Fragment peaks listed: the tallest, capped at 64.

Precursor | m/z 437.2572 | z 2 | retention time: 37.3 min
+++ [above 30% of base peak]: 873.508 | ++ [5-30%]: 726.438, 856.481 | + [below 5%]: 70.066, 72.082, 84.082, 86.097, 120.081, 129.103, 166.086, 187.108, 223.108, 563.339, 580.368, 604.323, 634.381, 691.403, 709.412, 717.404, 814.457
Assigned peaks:
166.086: y1
223.108: y2
604.323: y6
717.404: y7
580.368: b5
563.339: b5-NH3
634.381: b6-NH3
691.403: b7-NH3
873.508: p
70.066: imm P
86.097: imm L/I
120.081: imm F
Peptide: RLGPRAGF, 90%
Modified residues: none; Calculated mass: 872.4981 Da; Error: +2.0 ppm; Bonds covered: 5 of 7; Source protein: Protein phosphatase 1 regulatory subunit 15B (PPP1R15B, Q5SWA1); Taxon: Homo sapiens; Observed mass: 872.500 Da

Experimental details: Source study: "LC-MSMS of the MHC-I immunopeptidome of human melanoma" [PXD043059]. This one is from Homo sapiens. The sample: extract: MHC class I immunoprecipitated peptides. Undigested sample; no protease applied. Note that the instrument was orbitrap.